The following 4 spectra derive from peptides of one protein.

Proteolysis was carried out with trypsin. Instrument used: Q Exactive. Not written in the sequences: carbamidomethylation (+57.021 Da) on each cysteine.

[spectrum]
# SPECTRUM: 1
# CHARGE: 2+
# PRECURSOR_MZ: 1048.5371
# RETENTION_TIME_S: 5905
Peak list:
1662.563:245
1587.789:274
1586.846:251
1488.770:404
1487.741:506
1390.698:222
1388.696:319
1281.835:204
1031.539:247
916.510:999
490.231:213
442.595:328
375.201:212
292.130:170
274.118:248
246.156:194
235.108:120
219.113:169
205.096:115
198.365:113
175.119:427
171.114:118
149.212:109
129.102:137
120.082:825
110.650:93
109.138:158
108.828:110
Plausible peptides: {"GFSFAVVDEIDSILIDEAR": 0.99}
What each peak is:
175.119 y1
246.156 y2
375.201 y3
490.231 y4
916.510 y8
1031.539 y9
1388.696 y12
1487.741 y13
1586.846 y14
205.096 b2
292.130 b3
274.118 b3-H2O
171.114 internal-AV
219.113 internal-FA
235.108 internal-FS
120.082 F immonium

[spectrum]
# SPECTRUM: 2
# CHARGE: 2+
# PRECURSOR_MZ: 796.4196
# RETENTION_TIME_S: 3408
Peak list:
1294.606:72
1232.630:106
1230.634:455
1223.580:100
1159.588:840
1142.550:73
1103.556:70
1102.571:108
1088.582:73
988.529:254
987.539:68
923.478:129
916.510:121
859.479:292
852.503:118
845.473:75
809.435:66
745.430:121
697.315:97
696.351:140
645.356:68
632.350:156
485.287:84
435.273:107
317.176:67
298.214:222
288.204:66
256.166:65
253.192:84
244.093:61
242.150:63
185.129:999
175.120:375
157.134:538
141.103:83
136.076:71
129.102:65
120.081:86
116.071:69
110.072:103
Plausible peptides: {"IALAGNENLNM(+15.99)FIR": 0.99}
What each peak is:
175.120 y1
288.204 y2
435.273 y3
696.351 y5
809.435 y6
923.478 y7
1223.580 y10
185.129 b2
298.214 b3
632.350 y5-CH4SO
859.479 y7-CH4SO
988.529 y8-CH4SO
1102.571 y9-CH4SO
1159.588 y10-CH4SO
157.134 a2
242.150 internal-LAG
244.093 internal-NE
256.166 internal-ALA
120.081 F immonium

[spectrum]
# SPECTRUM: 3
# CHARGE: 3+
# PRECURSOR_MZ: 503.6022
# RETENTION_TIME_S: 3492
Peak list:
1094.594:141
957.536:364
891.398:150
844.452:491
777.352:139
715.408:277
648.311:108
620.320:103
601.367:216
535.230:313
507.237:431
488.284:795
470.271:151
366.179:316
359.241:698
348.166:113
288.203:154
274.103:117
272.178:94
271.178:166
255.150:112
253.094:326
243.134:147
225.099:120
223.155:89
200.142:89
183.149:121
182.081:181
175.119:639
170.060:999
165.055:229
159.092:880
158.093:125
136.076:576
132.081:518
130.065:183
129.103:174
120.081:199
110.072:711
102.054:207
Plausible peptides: {"WLDHLENLEALR": 0.99}
What each peak is:
175.119 y1
288.203 y2
359.241 y3
488.284 y4
601.367 y5
715.408 y6
844.452 y7
957.536 y8
1094.594 y9
158.093 y1-NH3
271.178 y2-NH3
470.271 y4-H2O
891.398 b7-NH3
272.178 a2
225.099 internal-DH-CO
243.134 internal-LE
253.094 internal-DH
366.179 internal-LDH
102.054 E immonium
110.072 H immonium
159.092 W immonium

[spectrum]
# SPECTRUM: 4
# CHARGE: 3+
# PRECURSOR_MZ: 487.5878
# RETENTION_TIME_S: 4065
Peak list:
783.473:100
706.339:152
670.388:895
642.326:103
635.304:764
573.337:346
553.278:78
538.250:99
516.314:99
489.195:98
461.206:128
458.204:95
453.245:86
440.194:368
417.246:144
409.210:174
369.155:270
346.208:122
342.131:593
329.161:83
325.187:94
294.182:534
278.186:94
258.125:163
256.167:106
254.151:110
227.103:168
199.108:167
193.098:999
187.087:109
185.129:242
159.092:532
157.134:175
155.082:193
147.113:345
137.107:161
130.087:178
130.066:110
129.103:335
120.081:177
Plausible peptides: {"EAWALALAPEDFK": 0.99}
What each peak is:
147.113 y1
294.182 y2
409.210 y3
538.250 y4
635.304 y5
706.339 y6
458.204 b4
642.326 b6
129.103 y1-H2O
130.087 y1-NH3
369.155 b3-H2O
440.194 b4-H2O
553.278 b5-H2O
256.167 internal-ALA
329.161 internal-AWA
342.131 internal-PED
489.195 internal-PEDF
120.081 F immonium
159.092 W immonium

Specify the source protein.
Protein translocase subunit SecA (secA, A0AA87NRB2, Treponema medium).

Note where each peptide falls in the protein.
EAWALALAPEDFK (33-45), GFSFAVVDEIDSILIDEAR (203-221), IALAGNENLNMFIR (763-776), WLDHLENLEALR (787-798).

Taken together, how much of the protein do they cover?
Coverage: 58 of 915 residues, 6%.